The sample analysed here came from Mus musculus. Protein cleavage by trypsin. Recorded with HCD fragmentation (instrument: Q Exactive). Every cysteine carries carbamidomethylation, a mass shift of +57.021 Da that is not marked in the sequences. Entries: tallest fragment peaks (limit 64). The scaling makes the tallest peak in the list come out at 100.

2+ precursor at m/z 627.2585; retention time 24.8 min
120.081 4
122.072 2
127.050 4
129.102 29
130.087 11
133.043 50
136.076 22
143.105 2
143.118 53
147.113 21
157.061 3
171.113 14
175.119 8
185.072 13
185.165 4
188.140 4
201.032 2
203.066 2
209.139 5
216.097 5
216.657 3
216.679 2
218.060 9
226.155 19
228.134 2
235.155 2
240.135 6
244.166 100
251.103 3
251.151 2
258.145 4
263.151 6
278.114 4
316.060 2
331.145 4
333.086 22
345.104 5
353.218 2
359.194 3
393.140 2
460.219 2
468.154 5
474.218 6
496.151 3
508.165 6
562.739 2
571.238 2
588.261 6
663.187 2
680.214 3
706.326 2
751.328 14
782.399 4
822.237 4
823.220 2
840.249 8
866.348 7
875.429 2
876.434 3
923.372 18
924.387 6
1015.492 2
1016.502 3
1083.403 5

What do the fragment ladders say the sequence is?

Since the precursor at m/z 627.2585 has charge 2+, its neutral mass is 1252.502 Da.

Starting from water plus a proton (19.018), the y series reads from the C-terminus:
y1 147.113: +128.095 = K
y2 244.166: +97.053 = P
y3 359.194: +115.028 = D
y4 474.218: +115.024 = D
y5 588.261: +114.043 = N
y6 751.328: +163.067 = Y
y7 866.348: +115.020 = D
y8 923.372: +57.024 = G
y9 1083.403: +160.031 = C(+57.02)
From the final y ion to the whole peptide (MH+): 170.11 = a gap (could be A + V, or G + L/I, in either order)

b series, read from the N-terminus, starting from a proton (1.007):
b2 171.113: +170.106 = a gap (could be A + V, or G + L/I, in either order)
b3 331.145: +160.032 = C(+57.02)

So far the sequence reads (170.106 Da)CGDYNDDPK, with masses in place of the unread parts.

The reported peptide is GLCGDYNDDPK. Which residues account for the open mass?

- GL: calculated 170.106, observed 170.106
Its calculated mass is 1252.503 Da, and the precursor gives 1252.502.

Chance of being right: 0.99
Assigned peaks:
y1-H2O+: 129.102
y1-NH3+: 130.087
imm C(cam): 133.043
imm Y: 136.076
a2+: 143.118
y1+: 147.113
b2+: 171.113
int CG: 218.060
y2-H2O+: 226.155
y2+: 244.166
int YN: 278.114
b3+: 331.145
int CGD: 333.086
int NDD: 345.104
y3+: 359.194
int DYN: 393.140
y4+: 474.218
int CGDY: 496.151
int DYND: 508.165
y5-NH3+: 571.238
y5+: 588.261
y6+: 751.328
y7+: 866.348
y8+: 923.372
y9+: 1083.403